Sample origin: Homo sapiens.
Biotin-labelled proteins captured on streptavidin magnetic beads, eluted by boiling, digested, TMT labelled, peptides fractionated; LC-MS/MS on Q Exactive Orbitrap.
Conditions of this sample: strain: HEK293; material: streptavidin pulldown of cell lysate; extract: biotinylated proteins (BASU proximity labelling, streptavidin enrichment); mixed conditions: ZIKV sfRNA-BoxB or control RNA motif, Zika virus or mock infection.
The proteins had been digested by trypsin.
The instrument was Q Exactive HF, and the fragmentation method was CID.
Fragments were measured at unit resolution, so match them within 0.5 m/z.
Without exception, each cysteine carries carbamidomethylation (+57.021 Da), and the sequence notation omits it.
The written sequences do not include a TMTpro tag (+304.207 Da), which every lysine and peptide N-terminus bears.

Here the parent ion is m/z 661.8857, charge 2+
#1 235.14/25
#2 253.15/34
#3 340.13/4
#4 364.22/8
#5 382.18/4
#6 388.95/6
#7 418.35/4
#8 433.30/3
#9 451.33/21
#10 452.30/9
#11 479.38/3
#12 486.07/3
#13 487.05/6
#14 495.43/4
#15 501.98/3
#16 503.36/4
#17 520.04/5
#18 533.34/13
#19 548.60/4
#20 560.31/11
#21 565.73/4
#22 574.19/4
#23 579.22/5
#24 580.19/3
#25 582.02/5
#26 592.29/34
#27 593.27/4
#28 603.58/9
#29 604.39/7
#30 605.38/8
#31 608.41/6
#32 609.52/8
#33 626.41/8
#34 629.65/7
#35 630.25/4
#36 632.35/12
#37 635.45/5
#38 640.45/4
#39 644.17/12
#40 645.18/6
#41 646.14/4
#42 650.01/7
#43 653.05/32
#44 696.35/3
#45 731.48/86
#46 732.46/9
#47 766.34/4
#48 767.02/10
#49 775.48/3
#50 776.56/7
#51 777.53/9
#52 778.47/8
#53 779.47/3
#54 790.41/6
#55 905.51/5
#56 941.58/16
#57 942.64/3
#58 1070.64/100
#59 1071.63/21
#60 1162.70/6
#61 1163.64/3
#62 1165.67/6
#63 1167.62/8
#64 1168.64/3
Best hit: IDVVPIEPH, almost certain
Modifications: only the fixed ones | Precursor mass error: +0.2 ppm | Species: Homo sapiens | Neutral mass: 1321.757 Da
Peak annotations: 253.15 = y2+ +PH | 382.18 = y3+ +E | 592.29 = y5+ +PI | 790.41 = y7+ +VV | 905.51 = y8+ +D | 418.35 = b1+ +I | 533.34 = b2+ +D | 632.35 = b3+ +V | 731.48 = b4+ +V | 941.58 = b6+ +PI | 1070.64 = b7+ +E | 1167.62 = b8+ +P | 235.14 = y2-H2O+ | 364.22 = y3-H2O+ | 574.19 = y5-H2O+ | 653.05 = p-H2O++ | 593.27 = y5+ iso1 | 732.46 = b4+ iso1 | 942.64 = b6+ iso1 | 1071.63 = b7+ iso1 | 1168.64 = b8+ iso1